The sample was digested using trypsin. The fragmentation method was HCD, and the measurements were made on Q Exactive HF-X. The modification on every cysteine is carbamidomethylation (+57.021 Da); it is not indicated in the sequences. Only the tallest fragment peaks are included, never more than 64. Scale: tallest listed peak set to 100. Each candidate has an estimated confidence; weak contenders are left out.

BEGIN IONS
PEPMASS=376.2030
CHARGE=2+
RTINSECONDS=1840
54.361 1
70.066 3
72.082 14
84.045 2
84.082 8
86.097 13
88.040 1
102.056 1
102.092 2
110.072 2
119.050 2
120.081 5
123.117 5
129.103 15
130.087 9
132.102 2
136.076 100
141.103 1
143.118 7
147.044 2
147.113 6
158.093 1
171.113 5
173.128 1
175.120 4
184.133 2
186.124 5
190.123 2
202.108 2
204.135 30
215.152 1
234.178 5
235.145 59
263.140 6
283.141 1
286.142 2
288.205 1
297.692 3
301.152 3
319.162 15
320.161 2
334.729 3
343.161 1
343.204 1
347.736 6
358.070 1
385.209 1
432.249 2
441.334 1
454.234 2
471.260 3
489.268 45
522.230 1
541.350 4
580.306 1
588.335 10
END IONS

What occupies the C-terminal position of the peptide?
Lysine, K.

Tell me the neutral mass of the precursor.
Computed: 750.391 Da. Method: (m/z − 1.00728) × 2.

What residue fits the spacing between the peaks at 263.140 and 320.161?
The residue mass of glycine (G) is 57.021, which matches the gap of 57.021.

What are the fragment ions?
72.082 [V immonium], 84.082 [K-NH3 immonium], 86.097 [L/I immonium], 88.040 [D immonium], 129.103 [y1-H2O], 130.087 [y1-NH3], 136.076 [Y immonium], 143.118 [int(GL-CO)], 147.113 [y1], 171.113 [int(GL)], 186.124 [y2-H2O], 204.135 [y2], 235.145 [a2], 263.140 [b2], 286.142 [int(GLD)], 301.152 [y3-H2O], 319.162 [y3], 320.161 [b3], 343.161 [int(GLDG)], 385.209 [int(VGLD)], 432.249 [y4], 471.260 [y5-H2O], 489.268 [y5], 588.335 [y6]

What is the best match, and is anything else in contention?
YVGLDGK
Conf.: 99%

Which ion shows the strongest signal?
Peak m/z 136.076 -> Y immonium: the immonium ion of tyrosine.

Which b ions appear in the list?
b2 and b3.

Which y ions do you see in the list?
y1, y2, y3, y4, y5 and y6.